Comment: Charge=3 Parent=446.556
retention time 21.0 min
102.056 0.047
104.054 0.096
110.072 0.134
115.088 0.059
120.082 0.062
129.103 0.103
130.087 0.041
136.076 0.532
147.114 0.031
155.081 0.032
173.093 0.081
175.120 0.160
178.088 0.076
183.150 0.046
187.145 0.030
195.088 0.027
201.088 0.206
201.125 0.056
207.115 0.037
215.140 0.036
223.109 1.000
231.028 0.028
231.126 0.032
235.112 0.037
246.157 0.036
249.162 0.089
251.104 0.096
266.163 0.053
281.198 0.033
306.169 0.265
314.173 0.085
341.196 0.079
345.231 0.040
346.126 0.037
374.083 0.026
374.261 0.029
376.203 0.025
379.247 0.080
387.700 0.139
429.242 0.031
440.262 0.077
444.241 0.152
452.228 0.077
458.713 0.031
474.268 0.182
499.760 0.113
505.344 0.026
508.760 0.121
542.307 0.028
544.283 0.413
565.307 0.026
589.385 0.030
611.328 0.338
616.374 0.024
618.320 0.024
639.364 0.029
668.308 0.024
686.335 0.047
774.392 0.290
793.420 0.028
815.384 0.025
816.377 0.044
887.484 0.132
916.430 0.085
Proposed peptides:
1) SYAELYHEVAR	very strong, 99%
Elemental formula: C60H88N16O19; Calculated monoisotopic mass: 1336.6412 Da; Explained intensity: 70%; Bond coverage: 9 of 10; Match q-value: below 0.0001; From protein: Acetoacetate-CoA ligase/acetate-CoA ligase (DEACI_0118, A0A8S0WDS1); Protein positions: 116-126; Taxon: Acididesulfobacillus acetoxydans
Peak identities:
* 102.056 = Imm-E
* 110.072 = Imm-H
* 136.076 = Imm-Y
* 173.093 = int. AE-CO
* 175.120 = y1
* 201.088 = int. AE
* 223.109 = a2
* 246.157 = y2
* 251.104 = b2
* 306.169 = y5(2+)
* 314.173 = int. AEL
* 345.231 = y3
* 387.700 = y6(2+)
* 444.241 = y7(2+)
* 474.268 = y4
* 499.760 = y8-H2O(2+)
* 508.760 = y8(2+)
* 544.283 = y9(2+)
* 611.328 = y5
* 774.392 = y6
* 887.484 = y7
Likely interfering peptide: KHIPIYLTEDMVGHK (4+, m/z 445.99): y1 147.114, b2 266.163, y3 341.196, b3 379.247, y4 440.262, b5 589.385, y6 686.335

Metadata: Origin (species): Acididesulfobacillus acetoxydans. Acididesulfobacillus acetoxydans, an acidophilic sulfate reducer, was grown with nitrate or sulfate as electron acceptor to find enzymes of dissimilatory nitrate reduction to ammonium. Comparative proteomics of four biological replicates per condition was performed. Sample details: strain: DSM 29876; material: cells; medium: anoxic basal medium with glycerol and yeast extract; time: mid-exponential phase; treatment: nitrate as electron acceptor (20 mM nitrate). Protease used: trypsin. The measurements used Orbitrap Exploris 480 as the mass spectrometer and HCD for fragmentation.